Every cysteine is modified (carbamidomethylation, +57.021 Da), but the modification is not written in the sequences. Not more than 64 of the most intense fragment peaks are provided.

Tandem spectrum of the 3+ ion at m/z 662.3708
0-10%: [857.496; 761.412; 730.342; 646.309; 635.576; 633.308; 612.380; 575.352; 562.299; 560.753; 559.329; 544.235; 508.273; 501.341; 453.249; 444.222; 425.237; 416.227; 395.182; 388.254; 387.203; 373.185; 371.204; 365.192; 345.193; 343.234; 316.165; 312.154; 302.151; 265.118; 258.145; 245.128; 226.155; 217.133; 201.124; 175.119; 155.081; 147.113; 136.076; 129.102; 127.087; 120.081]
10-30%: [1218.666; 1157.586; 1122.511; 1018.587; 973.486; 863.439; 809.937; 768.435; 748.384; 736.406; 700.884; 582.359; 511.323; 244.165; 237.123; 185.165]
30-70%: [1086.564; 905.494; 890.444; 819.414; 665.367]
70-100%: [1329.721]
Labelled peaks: 120.081 = imm. F, 127.087 = int(GP-CO), 129.102 = y1-H2O, 147.113 = y1, 155.081 = int(GP), 185.165 = a2, 217.133 = int(PF-CO), 226.155 = y2-H2O, 244.165 = y2, 245.128 = int(PF), 302.151 = int(GPF), 312.154 = int(PDV), 316.165 = int(PFA), 373.185 = int(GPFA), 387.203 = int(PFAA), 395.182 = int(HWA), 425.237 = int(PDVI), 453.249 = y8 2+, 511.323 = y5, 559.329 = y10 2+, 562.299 = int(PDVIH), 582.359 = y6, 665.367 = y12 2+, 700.884 = y13 2+, 736.406 = y14 2+, 768.435 = y7, 809.937 = y15 2+, 905.494 = y8, 1018.587 = y9, 1329.721 = y12
Peptide matches:
1. VIGPFAAPDVIHWAPGLPK (prob. 99%)
Modifications: none
Molecular formula: C97H145N23O22
Monoisotopic mass: 1984.0935 Da
Matched intensity: 56%
Backbone bonds with an ion: 12 of 18
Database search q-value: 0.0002
Neutral mass: 1984.091 Da
Stretches of unproven order: V1-P4, P8-D9, P15-L17

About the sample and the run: The material is from Polytomella sp. SAG 198.80. Proteins were digested with trypsin. The measurements were made on Q Exactive HF.